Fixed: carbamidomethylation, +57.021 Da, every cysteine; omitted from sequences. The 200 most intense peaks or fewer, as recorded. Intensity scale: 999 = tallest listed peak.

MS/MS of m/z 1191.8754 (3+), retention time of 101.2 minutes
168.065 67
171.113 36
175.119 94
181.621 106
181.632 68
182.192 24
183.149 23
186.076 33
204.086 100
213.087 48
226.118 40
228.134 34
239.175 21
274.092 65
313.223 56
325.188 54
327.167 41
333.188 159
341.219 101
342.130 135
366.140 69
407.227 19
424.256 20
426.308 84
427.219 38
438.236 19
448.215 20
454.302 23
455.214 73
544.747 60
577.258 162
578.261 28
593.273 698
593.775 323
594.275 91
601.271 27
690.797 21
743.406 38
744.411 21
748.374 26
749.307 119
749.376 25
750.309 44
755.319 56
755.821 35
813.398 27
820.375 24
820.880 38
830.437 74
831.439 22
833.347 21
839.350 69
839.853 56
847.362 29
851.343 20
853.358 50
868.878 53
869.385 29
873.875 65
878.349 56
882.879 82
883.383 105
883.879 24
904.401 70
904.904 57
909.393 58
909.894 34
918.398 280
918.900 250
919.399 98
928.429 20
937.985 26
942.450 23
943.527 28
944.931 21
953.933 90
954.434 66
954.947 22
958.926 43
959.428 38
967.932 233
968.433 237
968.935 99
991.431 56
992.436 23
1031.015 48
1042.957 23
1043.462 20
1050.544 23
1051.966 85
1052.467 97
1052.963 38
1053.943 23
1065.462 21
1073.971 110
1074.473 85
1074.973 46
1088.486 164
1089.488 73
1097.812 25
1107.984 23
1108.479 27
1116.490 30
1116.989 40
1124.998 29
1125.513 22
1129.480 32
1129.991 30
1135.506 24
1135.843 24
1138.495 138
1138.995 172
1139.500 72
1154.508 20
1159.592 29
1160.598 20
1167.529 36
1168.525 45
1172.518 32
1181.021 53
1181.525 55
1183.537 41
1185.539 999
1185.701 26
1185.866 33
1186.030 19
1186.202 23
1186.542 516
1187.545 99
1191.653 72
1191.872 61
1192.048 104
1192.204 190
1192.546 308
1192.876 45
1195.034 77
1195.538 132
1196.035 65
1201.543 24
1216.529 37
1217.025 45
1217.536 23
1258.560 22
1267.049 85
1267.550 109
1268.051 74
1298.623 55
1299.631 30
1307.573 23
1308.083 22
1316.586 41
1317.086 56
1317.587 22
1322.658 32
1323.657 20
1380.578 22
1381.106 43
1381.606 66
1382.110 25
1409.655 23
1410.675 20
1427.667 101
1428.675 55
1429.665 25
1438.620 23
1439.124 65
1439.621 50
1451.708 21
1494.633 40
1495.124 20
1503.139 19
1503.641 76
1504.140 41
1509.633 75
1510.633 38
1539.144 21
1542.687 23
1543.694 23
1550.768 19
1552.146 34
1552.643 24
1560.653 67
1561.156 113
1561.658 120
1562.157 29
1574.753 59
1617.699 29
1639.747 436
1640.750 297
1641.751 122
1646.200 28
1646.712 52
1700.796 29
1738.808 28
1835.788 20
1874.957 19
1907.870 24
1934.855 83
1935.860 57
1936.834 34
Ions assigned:
| m/z | ion |
|---|---|
| 171.113 | b2 |
| 175.119 | y1 |
| 213.087 | int. PD |
| 228.134 | int. GLG |
| 313.223 | a4 |
| 327.167 | int. PSAA |
| 333.188 | y3 |
| 341.219 | b4 |
| 342.130 | int. PDE |
| 426.308 | a5 |
| 448.215 | y4 |
| 454.302 | b5 |
| 455.214 | int. PDEI |
| 544.747 | y10++ |
| 577.258 | y5 |
| 578.261 | y5 M+1 |
| 593.273 | y11++ |
| 593.775 | y11++ M+1 |
| 594.275 | y11++ M+2 |
| 749.307 | y7 |
| 750.309 | y7 M+1 |
| 813.398 | b8 |
| 820.375 | y15++ |
| 820.880 | y15++ M+1 |
| 878.349 | y8 |
| 942.450 | b9 |
| 991.431 | y9 |
| 992.436 | y9 M+1 |
| 1088.486 | y10 |
| 1089.488 | y10 M+1 |
| 1167.529 | y11-H2O |
| 1168.525 | y11-H2O M+1 |
| 1185.539 | y11 |
| 1191.872 | parent+++ |
| 1192.204 | parent+++ M+1 |
| 1192.546 | parent+++ M+2 |
| 1192.876 | parent+++ M+3 |
| 1216.529 | y23++ |
| 1217.025 | y23++ M+1 |
| 1217.536 | y23++ M+2 |
| 1267.049 | y24++ |
| 1267.550 | y24++ M+1 |
| 1268.051 | y24++ M+2 |
| 1298.623 | y12 |
| 1299.631 | y12 M+1 |
| 1307.573 | y25-H2O++ |
| 1308.083 | y25-H2O++ M+1 |
| 1316.586 | y25++ |
| 1317.086 | y25++ M+1 |
| 1317.587 | y25++ M+2 |
| 1381.106 | y26++ |
| 1381.606 | y26++ M+1 |
| 1382.110 | y26++ M+2 |
| 1409.655 | y13-H2O |
| 1427.667 | y13 |
| 1428.675 | y13 M+1 |
| 1438.620 | y27++ |
| 1439.124 | y27++ M+1 |
| 1439.621 | y27++ M+2 |
| 1494.633 | y28-NH3++ |
| 1495.124 | y28-NH3++ M+1 |
| 1503.139 | y28++ |
| 1509.633 | b14 |
| 1510.633 | b14 M+1 |
| 1542.687 | y14 |
| 1543.694 | y14 M+1 |
| 1552.146 | y29-NH3++ |
| 1552.643 | y29-NH3++ M+1 |
| 1560.653 | y29++ |
| 1561.156 | y29++ M+1 |
| 1561.658 | y29++ M+2 |
| 1562.157 | y29++ M+3 |
| 1639.747 | y15 |
| 1640.750 | y15 M+1 |
| 1641.751 | y15 M+2 |
| 1738.808 | y16 |
| 1835.788 | b18 |
| 1934.855 | b19 |
| 1935.860 | b19 M+1 |
Peptide candidates:
  LGLGIDEDEVTAEEPSAAVPDEIPPLEGDEDASR + a potassium ion in place of a proton (+37.956 Da) (site open) (0.90)

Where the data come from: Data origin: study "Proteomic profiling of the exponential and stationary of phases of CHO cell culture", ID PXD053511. organism=Cricetulus griseus. Sample conditions: strain: CHO-K1GS (non-antibody producing); material: cell pellet; medium: CD FortiCHO with 4 mM L-glutamine; treatment: cycloheximide before harvest; dose: 100 µg/ml for 5 min; time: 96 h (exponential phase). The protease used was trypsin. Spectra from Orbitrap Eclipse, fragmentation method HCD.